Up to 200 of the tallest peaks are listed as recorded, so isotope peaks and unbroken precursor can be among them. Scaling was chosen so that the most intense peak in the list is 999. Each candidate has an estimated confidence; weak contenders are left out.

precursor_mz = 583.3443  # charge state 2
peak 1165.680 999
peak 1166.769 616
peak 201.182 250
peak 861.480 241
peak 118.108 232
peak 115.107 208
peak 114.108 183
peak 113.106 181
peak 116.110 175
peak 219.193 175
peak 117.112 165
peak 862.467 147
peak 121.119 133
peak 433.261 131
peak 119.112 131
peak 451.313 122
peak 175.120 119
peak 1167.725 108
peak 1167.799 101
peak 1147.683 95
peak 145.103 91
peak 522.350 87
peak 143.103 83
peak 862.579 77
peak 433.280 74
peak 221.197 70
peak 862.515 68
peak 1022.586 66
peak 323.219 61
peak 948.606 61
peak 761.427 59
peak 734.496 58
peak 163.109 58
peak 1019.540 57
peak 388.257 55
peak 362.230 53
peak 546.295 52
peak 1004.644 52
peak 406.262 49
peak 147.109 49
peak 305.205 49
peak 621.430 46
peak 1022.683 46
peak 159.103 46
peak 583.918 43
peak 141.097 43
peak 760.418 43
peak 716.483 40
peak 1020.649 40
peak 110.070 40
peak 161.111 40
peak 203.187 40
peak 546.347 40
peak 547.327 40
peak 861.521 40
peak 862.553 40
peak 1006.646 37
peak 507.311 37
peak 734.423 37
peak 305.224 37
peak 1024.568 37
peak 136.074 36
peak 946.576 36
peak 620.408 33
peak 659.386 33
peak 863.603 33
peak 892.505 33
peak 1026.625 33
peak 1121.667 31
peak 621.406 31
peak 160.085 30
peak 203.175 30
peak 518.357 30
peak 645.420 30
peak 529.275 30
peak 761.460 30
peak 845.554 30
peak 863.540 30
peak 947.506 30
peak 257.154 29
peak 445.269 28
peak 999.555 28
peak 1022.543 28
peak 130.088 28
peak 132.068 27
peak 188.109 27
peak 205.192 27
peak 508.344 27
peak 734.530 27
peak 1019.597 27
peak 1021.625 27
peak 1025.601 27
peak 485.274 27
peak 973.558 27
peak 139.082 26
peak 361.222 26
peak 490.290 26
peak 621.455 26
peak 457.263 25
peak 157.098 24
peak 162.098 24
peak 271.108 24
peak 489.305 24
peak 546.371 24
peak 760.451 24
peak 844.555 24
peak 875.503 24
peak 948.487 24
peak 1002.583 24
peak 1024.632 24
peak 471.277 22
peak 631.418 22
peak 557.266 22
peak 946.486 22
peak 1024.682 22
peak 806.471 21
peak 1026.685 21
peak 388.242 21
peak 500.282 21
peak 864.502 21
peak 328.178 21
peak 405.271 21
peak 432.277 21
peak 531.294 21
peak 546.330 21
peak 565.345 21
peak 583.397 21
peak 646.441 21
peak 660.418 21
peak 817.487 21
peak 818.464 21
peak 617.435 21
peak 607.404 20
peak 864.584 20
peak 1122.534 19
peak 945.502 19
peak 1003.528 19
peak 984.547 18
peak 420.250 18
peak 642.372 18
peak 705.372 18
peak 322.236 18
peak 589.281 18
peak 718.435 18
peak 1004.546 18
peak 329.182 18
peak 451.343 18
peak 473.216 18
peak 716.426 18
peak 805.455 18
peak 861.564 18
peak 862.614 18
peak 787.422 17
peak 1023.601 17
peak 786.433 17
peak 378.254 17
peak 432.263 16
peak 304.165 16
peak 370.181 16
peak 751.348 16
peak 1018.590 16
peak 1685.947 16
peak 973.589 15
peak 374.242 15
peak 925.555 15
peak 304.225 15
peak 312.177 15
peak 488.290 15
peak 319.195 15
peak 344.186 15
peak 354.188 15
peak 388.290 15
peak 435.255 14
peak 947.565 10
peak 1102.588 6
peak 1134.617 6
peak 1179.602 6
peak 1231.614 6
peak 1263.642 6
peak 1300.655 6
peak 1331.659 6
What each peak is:
m/z 175.120: y1 +R
m/z 361.222: y3 +SV
m/z 432.263: y4 +A
m/z 546.295: y5 +N
m/z 659.386: y6 +I
m/z 406.262: b1 +[+304.2054]-T
m/z 507.311: b2 +T
m/z 892.505: b6
m/z 529.275: y5-17
m/z 489.305: b2-18
m/z 716.426: b4-18
m/z 973.558: b7-18
m/z 113.106: reporter
m/z 114.108: reporter
m/z 115.107: reporter
m/z 116.110: reporter
m/z 117.112: reporter
m/z 118.108: reporter
m/z 119.112: reporter
m/z 121.119: reporter
Top candidate: [+304.2054]-TTINASVR (90%)
Modifications: an iTRAQ 8-plex tag on the N-terminus
Molecular formula: C42[13C]7H88N15[15N]O16
Calculated mass: 1164.6769 Da
Error: -2.5 ppm
Explained intensity: 20%
Bond coverage: 7 of 7
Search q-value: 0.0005
Protein: Pyruvate dehydrogenase E1 component subunit beta (Ahy_A09g045115, A0A445BLL2)
Taxon: Arachis hypogaea
Residues the ladder does not order: none

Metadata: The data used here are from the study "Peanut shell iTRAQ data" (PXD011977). Biological source: Arachis hypogaea. Digestion was done with trypsin. Acquisition instrument: TripleTOF 5600.